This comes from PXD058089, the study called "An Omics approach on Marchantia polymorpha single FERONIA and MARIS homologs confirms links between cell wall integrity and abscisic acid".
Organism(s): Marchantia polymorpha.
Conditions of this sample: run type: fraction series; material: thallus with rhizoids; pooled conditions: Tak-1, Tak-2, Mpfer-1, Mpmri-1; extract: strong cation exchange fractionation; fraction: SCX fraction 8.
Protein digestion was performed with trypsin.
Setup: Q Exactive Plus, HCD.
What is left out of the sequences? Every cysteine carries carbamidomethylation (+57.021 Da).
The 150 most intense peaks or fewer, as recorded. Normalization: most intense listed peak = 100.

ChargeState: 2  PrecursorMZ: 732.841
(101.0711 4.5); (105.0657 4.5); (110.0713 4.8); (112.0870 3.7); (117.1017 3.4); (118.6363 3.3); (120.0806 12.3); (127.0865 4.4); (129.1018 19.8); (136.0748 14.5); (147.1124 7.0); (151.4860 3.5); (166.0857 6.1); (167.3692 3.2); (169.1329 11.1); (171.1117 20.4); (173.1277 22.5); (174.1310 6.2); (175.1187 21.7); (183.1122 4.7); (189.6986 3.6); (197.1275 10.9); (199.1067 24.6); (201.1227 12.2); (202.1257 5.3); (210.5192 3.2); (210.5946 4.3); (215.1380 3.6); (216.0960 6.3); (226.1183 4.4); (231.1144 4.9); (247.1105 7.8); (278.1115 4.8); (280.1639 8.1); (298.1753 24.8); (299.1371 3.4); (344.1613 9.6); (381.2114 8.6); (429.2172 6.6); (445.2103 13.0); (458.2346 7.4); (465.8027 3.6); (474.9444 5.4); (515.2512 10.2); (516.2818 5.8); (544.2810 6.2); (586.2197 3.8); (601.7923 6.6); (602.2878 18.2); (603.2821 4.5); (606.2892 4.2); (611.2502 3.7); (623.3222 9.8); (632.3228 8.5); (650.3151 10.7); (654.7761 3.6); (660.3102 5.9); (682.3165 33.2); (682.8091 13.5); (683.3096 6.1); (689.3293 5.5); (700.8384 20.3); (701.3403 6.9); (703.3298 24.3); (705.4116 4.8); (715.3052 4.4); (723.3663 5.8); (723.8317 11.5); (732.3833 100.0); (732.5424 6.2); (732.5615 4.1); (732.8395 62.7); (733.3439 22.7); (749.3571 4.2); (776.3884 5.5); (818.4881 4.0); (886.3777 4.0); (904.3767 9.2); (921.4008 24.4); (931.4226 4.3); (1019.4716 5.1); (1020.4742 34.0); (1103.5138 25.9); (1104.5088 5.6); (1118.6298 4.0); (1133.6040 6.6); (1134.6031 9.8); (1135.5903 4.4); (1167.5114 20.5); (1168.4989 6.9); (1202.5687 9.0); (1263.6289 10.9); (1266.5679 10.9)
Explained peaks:
ion	m/z
y1 +R	175.12
y4 +GPE	458.23
y5 +G	515.25
y6 +S	602.29
y7 +T	703.33
y8 +W(diox)	921.40
y9 +V	1020.47
y10 +M(ox)	1167.51
y11 +V	1266.57
y12^2 +P	682.32
b2 +TP	199.11
b3 +V	298.18
b4 +M(ox)	445.21
b5 +V	544.28
y8-NH3	904.38
y10-CH4SO	1103.51
y11-CH4SO	1202.57
y12-CH4SO^2	650.32
b3-H2O	280.16
b4-CH4SO	381.21
a2	171.11
a5	516.28
precursor-CH4SO^2	700.84
precursor-H2O^2	723.83
precursor^2	732.84
PV-CO internal	169.13
PV internal	197.13
VM(ox) internal	247.11
PVM(ox) internal	344.16
R-NH3 immonium	112.09
precursor-CH4SO^2+i	701.34
precursor^2+i	733.34
y10-CH4SO+i	1104.51
Peptide matches:
* TPVM(ox)VW(diox)TSGGPER - 90%
Modified residues: oxidation on M4 and dioxidation on W6 | Chemical formula: C62H97N17O22S | Monoisotopic mass: 1463.6715 Da | Matched intensity: 54% | Neutral mass: 1463.667 Da | Residues whose order the peaks leave open: G10-E12